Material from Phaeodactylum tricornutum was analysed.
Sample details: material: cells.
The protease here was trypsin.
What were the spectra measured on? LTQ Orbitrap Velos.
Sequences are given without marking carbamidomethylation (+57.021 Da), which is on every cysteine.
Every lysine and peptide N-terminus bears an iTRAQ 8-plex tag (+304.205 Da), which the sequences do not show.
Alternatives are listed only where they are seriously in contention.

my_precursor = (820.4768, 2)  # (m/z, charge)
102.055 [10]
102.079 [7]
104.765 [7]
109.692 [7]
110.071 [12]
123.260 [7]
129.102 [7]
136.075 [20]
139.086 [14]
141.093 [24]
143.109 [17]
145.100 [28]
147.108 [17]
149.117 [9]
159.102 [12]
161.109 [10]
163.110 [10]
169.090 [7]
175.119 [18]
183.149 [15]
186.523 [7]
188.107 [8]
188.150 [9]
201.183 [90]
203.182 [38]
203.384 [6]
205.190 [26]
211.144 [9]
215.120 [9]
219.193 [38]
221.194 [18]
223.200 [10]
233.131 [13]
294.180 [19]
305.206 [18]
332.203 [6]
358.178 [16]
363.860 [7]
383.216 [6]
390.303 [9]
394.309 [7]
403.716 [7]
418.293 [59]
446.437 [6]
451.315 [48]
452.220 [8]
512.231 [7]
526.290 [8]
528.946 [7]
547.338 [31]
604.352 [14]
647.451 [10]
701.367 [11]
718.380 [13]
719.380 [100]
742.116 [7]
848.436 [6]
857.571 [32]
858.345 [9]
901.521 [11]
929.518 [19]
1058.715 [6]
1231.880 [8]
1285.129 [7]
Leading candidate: LEGDPLM(ox)IK - 0.98
Molecular formula: C59[13C]14H126N16[15N]2O21S
Calculated mass: 1638.9476 Da
Mass error: -5.2 ppm
Backbone bonds with an ion: 6 of 8
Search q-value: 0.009
Protein match: Ribulose bisphosphate carboxylase large chain (rbcL, Q9TK52)
Residues: 338-346
Residues the ladder does not order: P5-L6, M7-I8
Peak identities:
451.315: y1
418.293: b1
547.338: b2
604.352: b3
719.380: b4
929.518: b6
857.571: y5-CH4SO
701.367: b4-H2O
390.303: a1
901.521: a6
358.178: internal-PLM(ox)
102.055: immonium E